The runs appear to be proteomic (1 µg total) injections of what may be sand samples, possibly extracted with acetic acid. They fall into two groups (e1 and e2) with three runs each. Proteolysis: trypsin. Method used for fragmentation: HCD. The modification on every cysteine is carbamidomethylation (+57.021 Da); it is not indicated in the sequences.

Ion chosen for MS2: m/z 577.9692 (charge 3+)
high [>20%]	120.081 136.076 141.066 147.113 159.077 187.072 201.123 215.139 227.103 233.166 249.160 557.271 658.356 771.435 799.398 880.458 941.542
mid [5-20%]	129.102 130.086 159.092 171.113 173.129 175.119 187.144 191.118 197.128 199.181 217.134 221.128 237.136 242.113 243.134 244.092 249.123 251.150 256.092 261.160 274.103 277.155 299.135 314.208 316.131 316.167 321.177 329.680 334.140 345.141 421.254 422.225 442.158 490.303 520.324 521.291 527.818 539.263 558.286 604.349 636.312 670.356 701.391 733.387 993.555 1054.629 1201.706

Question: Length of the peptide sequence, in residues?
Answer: Number of residues: 17.

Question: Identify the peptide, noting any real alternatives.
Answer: ADGTDAFIGLLHVTSSK [99%]

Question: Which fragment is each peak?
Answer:
ion	m/z
y1	147.11
y3	321.18
y4	422.23
y5	521.29
y6	658.36
y6++	329.68
y7	771.44
y9	941.54
y10	1054.63
y10++	527.82
y11	1201.71
b2	187.07
b3	244.09
b4	345.14
y1-H2O	129.10
y1-NH3	130.09
b5-H2O	442.16
a2	159.08
DGT-H2O internal	256.09
DGT internal	274.10
DAF internal	334.14
GLLH internal	421.25
imm F	120.08

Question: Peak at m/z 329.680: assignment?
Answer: At m/z 329.680 the ion is y6++, which denotes the last 6 residues (HVTSSK), charge 2+.

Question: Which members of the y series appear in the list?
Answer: y1, y3, y4, y5, y6, y7, y9, y10 and y11.

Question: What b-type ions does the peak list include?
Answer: b2, b3 and b4.

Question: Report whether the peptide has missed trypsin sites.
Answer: Missed cleavages: none.